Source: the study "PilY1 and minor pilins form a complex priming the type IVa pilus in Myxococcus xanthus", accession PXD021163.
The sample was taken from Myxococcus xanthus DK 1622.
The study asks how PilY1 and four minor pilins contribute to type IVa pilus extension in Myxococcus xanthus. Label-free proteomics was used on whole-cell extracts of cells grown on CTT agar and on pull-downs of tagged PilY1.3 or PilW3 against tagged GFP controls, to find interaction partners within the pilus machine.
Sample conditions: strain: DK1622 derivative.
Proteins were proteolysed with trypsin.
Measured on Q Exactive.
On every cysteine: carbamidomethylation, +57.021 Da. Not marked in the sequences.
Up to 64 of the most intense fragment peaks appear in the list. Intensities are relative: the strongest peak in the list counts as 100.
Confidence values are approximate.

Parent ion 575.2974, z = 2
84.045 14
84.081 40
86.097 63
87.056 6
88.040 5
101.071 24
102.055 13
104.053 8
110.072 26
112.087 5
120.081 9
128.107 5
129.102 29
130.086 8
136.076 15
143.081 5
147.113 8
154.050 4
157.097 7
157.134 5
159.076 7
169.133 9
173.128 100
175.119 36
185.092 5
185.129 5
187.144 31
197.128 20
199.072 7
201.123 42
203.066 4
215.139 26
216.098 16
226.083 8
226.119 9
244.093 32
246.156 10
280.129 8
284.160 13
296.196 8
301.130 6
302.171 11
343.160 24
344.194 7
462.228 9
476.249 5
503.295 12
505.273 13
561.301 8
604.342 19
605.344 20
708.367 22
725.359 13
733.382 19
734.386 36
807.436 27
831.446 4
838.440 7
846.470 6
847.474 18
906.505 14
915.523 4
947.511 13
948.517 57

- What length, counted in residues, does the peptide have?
  Peptide length = 10 residues.

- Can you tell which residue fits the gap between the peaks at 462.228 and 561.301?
  The two peaks differ by 99.073; this matches valine (V), residue mass 99.068.

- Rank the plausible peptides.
  #1 NEVVFVGTER, 0.99

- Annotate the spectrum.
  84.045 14 imm(E-H2O)
84.081 40 ?
86.097 63 ?
87.056 6 a1+
88.040 5 ?
101.071 24 ?
102.055 13 imm(E)
104.053 8 ?
110.072 26 ?
112.087 5 imm(R-NH3)
120.081 9 imm(F)
128.107 5 ?
129.102 29 ?
130.086 8 ?
136.076 15 ?
143.081 5 ?
147.113 8 ?
154.050 4 ?
157.097 7 ?
157.134 5 ?
159.076 7 ?
169.133 9 ?
173.128 100 ?
175.119 36 y1+
185.092 5 ?
185.129 5 ?
187.144 31 ?
197.128 20 ?
199.072 7 ?
201.123 42 ?
203.066 4 ?
215.139 26 ?
216.098 16 a2+
226.083 8 b2-H2O+
226.119 9 ?
244.093 32 b2+
246.156 10 ?
280.129 8 ?
284.160 13 ?
296.196 8 ?
301.130 6 ?
302.171 11 ?
343.160 24 b3+
344.194 7 ?
462.228 9 y4+
476.249 5 ?
503.295 12 ?
505.273 13 ?
561.301 8 y5+
604.342 19 ?
605.344 20 ?
708.367 22 y6+
725.359 13 ?
733.382 19 ?
734.386 36 ?
807.436 27 y7+
831.446 4 ?
838.440 7 ?
846.470 6 ?
847.474 18 ?
906.505 14 y8+
915.523 4 ?
947.511 13 ?
948.517 57 ?
Further peaks fit a co-eluting peptide: TVTLEVSSGVR (2+, m/z 574.32): 201.123 = b2+; 302.171 = b3+; 505.273 = y5+; 604.342 = y6+; 733.382 = y7+; 846.470 = y8+; 947.511 = y9+